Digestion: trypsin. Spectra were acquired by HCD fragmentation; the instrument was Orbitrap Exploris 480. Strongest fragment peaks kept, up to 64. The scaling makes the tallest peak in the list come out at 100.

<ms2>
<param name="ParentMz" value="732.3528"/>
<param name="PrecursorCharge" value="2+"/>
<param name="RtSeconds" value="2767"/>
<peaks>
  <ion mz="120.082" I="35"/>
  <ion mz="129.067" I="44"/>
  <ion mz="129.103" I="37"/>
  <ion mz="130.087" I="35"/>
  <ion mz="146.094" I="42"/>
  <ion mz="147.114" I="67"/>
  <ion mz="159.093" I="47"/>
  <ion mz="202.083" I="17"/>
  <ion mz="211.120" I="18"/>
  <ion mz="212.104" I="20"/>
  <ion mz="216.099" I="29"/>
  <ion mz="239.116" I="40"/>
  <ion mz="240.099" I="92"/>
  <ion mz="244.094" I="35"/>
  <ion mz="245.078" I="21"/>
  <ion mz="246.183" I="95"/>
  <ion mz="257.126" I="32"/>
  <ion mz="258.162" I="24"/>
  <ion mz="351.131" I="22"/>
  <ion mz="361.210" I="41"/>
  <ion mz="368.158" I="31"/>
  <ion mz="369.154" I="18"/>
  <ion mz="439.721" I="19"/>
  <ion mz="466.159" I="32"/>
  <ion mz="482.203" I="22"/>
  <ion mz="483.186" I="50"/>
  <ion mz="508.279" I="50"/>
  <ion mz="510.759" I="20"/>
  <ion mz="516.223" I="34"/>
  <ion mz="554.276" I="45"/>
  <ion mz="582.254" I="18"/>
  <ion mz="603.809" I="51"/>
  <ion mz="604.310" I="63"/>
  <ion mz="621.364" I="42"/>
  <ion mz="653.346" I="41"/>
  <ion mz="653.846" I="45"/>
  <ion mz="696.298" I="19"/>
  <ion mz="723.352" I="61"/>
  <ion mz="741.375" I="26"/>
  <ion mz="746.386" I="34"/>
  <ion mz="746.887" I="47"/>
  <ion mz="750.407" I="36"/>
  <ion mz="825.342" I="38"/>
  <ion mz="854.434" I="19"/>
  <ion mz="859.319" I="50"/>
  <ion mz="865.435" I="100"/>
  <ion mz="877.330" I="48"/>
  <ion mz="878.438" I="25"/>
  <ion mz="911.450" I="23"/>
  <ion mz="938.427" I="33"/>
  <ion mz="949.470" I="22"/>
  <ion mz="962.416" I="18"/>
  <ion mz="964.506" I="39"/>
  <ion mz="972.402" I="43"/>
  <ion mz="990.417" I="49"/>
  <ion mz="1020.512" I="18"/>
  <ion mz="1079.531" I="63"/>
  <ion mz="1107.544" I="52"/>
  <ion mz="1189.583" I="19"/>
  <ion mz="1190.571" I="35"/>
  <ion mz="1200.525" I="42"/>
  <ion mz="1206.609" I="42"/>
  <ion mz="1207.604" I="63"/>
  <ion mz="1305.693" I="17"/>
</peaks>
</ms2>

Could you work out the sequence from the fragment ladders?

With m/z 732.3528 and charge 2+, the precursor has a neutral mass of 1462.691 Da.

y series, read from the C-terminus, starting from water plus a proton (19.018):
y1 147.114: +128.096 = K
y2 246.183: +99.069 = V
y3 361.210: +115.027 = D
y4 508.279: +147.069 = F
y5 621.364: +113.085 = L/I
y6 750.407: +129.043 = E
y7 865.435: +115.028 = D
y8 964.506: +99.071 = V
y9 1079.531: +115.025 = D
Intact peptide (MH+) less the final y ion: 384.17 = a stretch that the mass alone does not identify

These singly charged ions give only part of the sequence: {384.17}DVDELFDVK. Any L could be I.

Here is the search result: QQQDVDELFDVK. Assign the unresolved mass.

384.17 Da is QQQ, whose residues add up to 384.176.
Whole peptide: calculated 1462.694 Da, measured 1462.691.

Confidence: 99%
Peak identities:
147.11	y1
246.18	y2
361.21	y3
508.28	y4
621.36	y5
750.41	y6
865.44	y7
964.51	y8
1079.53	y9
257.13	b2
129.10	y1-H2O
130.09	y1-NH3
1189.58	y10-H2O
1190.57	y10-NH3
239.12	b2-H2O
240.10	b2-NH3
368.16	b3-NH3
482.20	b4-H2O
483.19	b4-NH3
582.25	b5-NH3
696.30	b6-H2O
825.34	b7-H2O
938.43	b8-H2O
1200.53	b10-H2O
723.35	precursor-H2O++
216.10	int(QD-CO)
244.09	int(QD)
245.08	int(DE)
120.08	imm F